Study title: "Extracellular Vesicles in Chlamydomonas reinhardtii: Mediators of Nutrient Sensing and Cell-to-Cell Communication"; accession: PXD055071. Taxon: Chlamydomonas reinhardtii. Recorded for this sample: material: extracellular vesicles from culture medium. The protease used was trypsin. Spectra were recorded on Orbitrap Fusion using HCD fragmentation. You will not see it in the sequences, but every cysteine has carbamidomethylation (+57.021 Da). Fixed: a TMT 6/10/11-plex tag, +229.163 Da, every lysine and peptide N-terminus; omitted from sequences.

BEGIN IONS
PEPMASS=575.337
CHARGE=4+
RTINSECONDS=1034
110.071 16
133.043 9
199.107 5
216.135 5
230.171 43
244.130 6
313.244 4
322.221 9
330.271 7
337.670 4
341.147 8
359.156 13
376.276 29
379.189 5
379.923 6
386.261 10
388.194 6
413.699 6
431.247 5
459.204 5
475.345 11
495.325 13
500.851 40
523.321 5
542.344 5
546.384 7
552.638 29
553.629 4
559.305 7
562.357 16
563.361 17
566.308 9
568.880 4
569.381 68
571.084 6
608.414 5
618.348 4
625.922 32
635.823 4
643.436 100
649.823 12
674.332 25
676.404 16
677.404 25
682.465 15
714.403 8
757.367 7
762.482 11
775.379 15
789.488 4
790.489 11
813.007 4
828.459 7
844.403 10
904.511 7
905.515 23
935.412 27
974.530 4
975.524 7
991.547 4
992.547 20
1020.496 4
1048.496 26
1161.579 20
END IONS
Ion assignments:
- y4, 643.436
- y6 2+, 569.381
- tag ion, 230.171
- y5 2+, 500.851
- y7 2+, 625.922
- b10 3+, 552.638
- y1, 376.276
- b6, 935.412
- b7, 1048.496
- b4, 674.332
- b8, 1161.579
- imm H, 110.071
- y8 2+, 682.465
- b5, 775.379
- int. HK, 495.325
- b9 2+, 649.823
- y2, 475.345
- y9 2+, 762.482
- y4 2+, 322.221
- imm C(cam), 133.043
- b10 2+, 828.459
- y3, 546.384
- b3, 559.305
- b5-H2O, 757.367
- precursor-NH3 4+, 571.084
- y6 3+, 379.923
- b2, 431.247
- int. IHK, 608.414
- y10 3+, 542.344
- a7, 1020.496
- y10 2+, 813.007
Assignment: SNQDTCLIHKPAVK (confident, 99%)
Modifications: only the fixed ones | Matched intensity: 68% | Bond coverage: 12 of 13 | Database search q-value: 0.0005 | Protein: DNA-directed RNA polymerase subunit beta C-terminal section (rpoB2, Q8HTL7) | Protein positions: 104-117 | Precursor neutral mass: 2297.319 Da